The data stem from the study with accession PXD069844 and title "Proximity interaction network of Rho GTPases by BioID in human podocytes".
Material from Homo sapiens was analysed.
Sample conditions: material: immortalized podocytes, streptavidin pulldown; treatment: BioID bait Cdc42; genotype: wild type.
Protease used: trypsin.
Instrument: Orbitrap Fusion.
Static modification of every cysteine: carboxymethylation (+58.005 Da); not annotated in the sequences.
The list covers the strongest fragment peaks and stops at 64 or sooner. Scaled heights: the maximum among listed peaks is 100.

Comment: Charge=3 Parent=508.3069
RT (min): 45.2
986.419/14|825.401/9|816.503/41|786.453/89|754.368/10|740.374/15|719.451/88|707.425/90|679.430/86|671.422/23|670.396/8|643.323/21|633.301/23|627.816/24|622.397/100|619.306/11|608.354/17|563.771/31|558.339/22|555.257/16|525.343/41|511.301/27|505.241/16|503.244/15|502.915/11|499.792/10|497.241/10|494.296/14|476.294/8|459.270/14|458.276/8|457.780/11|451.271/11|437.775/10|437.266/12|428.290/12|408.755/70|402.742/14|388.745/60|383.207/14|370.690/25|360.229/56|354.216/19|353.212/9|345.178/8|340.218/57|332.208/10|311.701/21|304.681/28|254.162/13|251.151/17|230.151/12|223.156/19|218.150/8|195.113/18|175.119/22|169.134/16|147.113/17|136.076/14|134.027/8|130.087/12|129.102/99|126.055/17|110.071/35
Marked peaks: [(147.113, "y1"), (218.150, "y2"), (428.290, "y4"), (525.343, "y5"), (622.397, "y6"), (311.701, "y6^2"), (719.451, "y7"), (360.229, "y7^2"), (816.503, "y8"), (408.755, "y8^2"), (254.162, "b2"), (383.207, "b3"), (511.301, "b4"), (608.354, "b5"), (304.681, "b5^2"), (707.425, "b6"), (354.216, "b6^2"), (402.742, "b7^2"), (451.271, "b8^2"), (499.792, "b9^2"), (129.102, "y1-18"), (130.087, "y1-17"), (679.430, "a6"), (195.113, "internal-PP")]
Candidate: RPEKPVPPPPPIAK (99%)
PTMs: none
Mass error: -2.8 ppm
Share of listed intensity explained: 54%
Backbone bonds with an ion: 11 of 13
Source protein: CD2-associated protein (CD2AP, Q9Y5K6)
Protein's organism: Homo sapiens
Measured neutral mass: 1521.899 Da
Stretches of unproven order: R1-P2, P11-I12